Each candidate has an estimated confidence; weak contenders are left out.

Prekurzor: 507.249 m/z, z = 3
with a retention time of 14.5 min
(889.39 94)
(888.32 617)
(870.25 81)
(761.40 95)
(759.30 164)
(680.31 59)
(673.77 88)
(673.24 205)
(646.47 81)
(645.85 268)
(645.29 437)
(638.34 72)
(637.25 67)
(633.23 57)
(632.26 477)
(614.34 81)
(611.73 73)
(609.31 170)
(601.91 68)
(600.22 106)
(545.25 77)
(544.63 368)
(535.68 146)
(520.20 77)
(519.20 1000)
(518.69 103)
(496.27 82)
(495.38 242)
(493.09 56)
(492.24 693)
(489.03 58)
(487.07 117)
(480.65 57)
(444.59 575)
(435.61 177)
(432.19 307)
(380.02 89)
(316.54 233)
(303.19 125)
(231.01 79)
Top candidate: RTESGDLEISEQR
Conf.: 0.99
Modified residues: none; Chemical formula: C60H102N20O26; Calculated mass: 1518.7274 Da; Matched intensity: 76%; Backbone bonds with an ion: 6 of 12; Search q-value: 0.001; Organism: Halobacterium salinarum; Observed mass: 1518.725 Da
Peak annotations: 303.19: y(2); 432.19: y(3); 519.20: y(4); 632.26: y(5); 316.54: y(5) 2+; 761.40: y(6); 495.38: y(8) 2+; 759.30: b(7); 380.02: b(7) 2+; 888.32: b(8); 444.59: b(8) 2+; 544.63: b(10) 2+; 609.31: b(11) 2+; 614.34: y(5)-H2O; 435.61: b(8)-H2O 2+; 492.24: b(9)-H2O 2+; 535.68: b(10)-H2O 2+; 600.22: b(11)-H2O 2+; 673.24: b(12) 2+ or y(12)-H2O 2+; 520.20: y(4) isotope; 633.23: y(5) isotope; 889.39: b(8) isotope

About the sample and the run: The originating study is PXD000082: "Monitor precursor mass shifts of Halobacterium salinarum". The study's record names Halobacterium salinarum and Homo sapiens. The study monitors systematic precursor mass shifts in high-resolution LC-MS/MS proteomics data, using tryptic digests of Halobacterium salinarum NRC-1 lysates, including a gas vesicle-depleted lysate, and human lung adenocarcinoma cell line lysates. This run is a gas vesicle-depleted lysate of H. salinarum NRC-1. The sample: strain: NRC-1; material: gas vesicle-depleted cell lysate; medium: complex Halobacterium medium with trace metals (CM+). The peptides result from digestion with trypsin. Fragmentation: CID; instrument: LTQ Orbitrap. Fragment m/z values are accurate only to about 0.5.